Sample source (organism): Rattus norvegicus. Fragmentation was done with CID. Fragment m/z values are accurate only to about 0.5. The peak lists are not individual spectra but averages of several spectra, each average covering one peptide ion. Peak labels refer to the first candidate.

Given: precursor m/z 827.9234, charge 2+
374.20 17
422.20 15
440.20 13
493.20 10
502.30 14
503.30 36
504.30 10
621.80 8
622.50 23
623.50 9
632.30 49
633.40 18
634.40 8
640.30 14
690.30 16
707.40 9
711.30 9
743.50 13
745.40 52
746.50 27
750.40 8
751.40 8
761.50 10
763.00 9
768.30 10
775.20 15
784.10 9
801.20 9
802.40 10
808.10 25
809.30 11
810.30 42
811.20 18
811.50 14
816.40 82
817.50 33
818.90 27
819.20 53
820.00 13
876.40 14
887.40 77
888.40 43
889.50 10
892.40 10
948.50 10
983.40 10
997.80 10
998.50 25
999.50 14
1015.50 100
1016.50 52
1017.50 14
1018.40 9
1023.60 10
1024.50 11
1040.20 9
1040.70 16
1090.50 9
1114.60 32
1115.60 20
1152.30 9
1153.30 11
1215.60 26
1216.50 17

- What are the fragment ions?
  374.20 is y3, 503.30 is y4, 632.30 is y5, 745.40 is y6, 816.40 is y7, 887.40 is y8, 1015.50 is y9, 1114.60 is y10, 1215.60 is y11, 440.20 is b4, 640.30 is b6, 768.30 is b7, 1023.60 is b10, 998.50 is y9-NH3, 422.20 is b4-H2O, 750.40 is b7-H2O, 892.40 is b9-H2O, 819.20 is precursor-H2O++, 504.30 is y4 13C, 633.40 is y5 13C, 746.50 is y6 13C, 817.50 is y7 13C, 888.40 is y8 13C, 999.50 is y9-NH3 13C, 1016.50 is y9 13C, 1115.60 is y10 13C, 1216.50 is y11 13C

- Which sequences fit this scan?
  Q[Gln->pyro-Glu]KAETVQAALEEAQR
P(correct): 99%